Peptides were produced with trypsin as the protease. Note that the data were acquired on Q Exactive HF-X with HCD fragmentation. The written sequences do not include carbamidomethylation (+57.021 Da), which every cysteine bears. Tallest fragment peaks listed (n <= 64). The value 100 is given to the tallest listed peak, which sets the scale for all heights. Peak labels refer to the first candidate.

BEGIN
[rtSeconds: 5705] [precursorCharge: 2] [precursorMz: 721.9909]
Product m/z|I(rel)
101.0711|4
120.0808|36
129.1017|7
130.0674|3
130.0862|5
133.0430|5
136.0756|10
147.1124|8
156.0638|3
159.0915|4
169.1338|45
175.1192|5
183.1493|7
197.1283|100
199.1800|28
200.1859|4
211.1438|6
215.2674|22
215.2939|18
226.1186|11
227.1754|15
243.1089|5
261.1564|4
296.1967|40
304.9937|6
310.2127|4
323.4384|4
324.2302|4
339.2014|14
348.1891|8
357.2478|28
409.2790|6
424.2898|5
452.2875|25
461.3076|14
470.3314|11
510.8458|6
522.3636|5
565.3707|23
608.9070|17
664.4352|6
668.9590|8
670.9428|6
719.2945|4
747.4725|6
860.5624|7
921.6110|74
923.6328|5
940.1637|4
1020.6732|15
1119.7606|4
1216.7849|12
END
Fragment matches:
y8 921.6110
int(PVV) 296.1967
a2 199.1800
y3 357.2478
int(PQLI) 452.2875
int(PQLII) 565.3707
y11(2+) 608.9070
b2 227.1754
y9 1020.6732
int(PQL) 339.2014
y8(2+) 461.3076
y11 1216.7849
y4 470.3314
y1 147.1124
b8 860.5624
y1-H2O 129.1017
int(LPVV) 409.2790
b7 747.4725
y9(2+) 510.8458
y1-NH3 130.0862
b5 522.3636
immonium Q 101.0711
b3 324.2302
y10 1119.7606
int(LPV) 310.2127
a2 M+1 200.1859
Best hit: ILPVVPQLIIPLK (prob. 99%)
Modifications: none | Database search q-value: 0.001 | Neutral mass: 1441.967 Da | Order not shown by the fragments: P6-Q7, P11-L12